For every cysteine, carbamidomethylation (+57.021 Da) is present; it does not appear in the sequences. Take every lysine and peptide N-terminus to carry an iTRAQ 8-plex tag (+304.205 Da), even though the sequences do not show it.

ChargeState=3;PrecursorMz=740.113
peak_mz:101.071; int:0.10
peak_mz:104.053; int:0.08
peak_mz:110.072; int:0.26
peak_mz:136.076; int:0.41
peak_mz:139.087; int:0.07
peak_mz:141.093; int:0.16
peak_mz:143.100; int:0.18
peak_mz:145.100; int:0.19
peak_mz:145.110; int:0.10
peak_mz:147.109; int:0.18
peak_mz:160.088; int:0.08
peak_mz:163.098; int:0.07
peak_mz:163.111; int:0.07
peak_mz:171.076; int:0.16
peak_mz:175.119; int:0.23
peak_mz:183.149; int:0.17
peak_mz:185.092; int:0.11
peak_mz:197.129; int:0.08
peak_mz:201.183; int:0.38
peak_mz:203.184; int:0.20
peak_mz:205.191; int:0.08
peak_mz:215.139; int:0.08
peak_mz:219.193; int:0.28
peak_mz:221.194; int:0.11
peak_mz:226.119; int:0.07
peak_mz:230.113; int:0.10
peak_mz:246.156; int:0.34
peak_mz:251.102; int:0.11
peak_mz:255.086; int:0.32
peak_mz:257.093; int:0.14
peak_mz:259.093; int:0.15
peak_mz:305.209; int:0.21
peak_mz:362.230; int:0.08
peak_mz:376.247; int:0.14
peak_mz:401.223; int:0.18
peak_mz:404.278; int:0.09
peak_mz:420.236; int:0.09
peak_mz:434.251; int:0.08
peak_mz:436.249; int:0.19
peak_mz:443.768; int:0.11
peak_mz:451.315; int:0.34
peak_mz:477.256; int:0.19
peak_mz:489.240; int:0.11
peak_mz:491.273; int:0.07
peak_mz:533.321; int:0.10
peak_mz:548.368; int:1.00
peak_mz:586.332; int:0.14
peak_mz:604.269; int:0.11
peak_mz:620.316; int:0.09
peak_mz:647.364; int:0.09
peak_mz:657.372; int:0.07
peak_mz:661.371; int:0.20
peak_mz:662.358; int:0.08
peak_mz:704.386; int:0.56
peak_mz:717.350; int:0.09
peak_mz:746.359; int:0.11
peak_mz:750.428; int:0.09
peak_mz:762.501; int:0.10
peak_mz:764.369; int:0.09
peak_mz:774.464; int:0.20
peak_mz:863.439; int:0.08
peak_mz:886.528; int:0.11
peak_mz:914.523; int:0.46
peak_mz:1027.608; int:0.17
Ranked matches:
* GDLGGPIITTQVTIPK: very high, 99%
Calculated mass: 2217.3194 Da
Backbone bonds with an ion: 9 of 15
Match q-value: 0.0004
Taxon: Homo sapiens
Peptide ends: one end was not made by the enzyme
Residues whose order the peaks leave open: L3-G4, P6-I7, T9-V12, T13-I14
Marked peaks: 101.07: immonium Q, 362.23: b1, 451.32: y1, 477.26: b2, 548.37: y2, 647.36: b4, 704.39: b5, 762.50: y4, 886.53: a7, 914.52: b7, 1027.61: b8

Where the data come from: Sample source (organism): Homo sapiens. Experimental condition: material: uterosacral ligament connective tissue. Digestion protease: trypsin. The mass spectrometer was Q Exactive.